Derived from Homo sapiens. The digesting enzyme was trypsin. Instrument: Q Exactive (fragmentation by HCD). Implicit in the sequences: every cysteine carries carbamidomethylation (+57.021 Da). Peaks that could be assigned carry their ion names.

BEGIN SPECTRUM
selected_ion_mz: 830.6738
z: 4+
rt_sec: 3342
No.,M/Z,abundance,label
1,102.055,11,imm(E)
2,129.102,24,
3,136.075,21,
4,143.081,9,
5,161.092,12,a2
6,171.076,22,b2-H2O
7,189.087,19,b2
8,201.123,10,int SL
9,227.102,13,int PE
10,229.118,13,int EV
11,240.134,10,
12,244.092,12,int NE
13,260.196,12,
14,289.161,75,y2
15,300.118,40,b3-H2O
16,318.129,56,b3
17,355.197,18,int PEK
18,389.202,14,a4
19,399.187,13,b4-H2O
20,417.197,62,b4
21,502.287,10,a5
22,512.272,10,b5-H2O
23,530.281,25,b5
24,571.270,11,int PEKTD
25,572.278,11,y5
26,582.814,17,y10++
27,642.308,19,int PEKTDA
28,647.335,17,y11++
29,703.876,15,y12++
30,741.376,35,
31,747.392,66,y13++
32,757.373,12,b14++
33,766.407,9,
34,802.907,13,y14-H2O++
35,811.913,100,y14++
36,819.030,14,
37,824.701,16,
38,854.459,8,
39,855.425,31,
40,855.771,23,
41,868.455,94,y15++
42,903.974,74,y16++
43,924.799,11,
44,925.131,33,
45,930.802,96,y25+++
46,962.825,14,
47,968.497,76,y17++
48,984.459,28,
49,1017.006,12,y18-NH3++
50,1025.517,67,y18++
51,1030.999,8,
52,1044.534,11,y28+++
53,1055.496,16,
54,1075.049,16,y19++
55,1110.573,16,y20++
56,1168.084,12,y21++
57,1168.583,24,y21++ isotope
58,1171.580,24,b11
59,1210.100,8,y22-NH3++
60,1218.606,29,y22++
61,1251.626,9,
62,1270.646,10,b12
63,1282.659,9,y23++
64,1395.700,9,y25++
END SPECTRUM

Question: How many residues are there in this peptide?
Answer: Residues: 30.

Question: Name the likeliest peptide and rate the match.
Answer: STEVLPEKTDAVNEALESLESVLRHPADNR (0.99)

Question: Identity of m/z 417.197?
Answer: That's b4 at m/z 417.197, in other words the first 4 residues (STEV), charge 1+.

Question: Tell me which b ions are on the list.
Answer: b2, b3, b4, b5, b11, b12 and b14.

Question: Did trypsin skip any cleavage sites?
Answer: The missed-cleavage count is 2, with no cut after K8 and R24.

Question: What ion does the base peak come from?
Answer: The ion y14++ accounts for m/z 811.913: the last 14 residues (ESLESVLRHPADNR), charge 2+.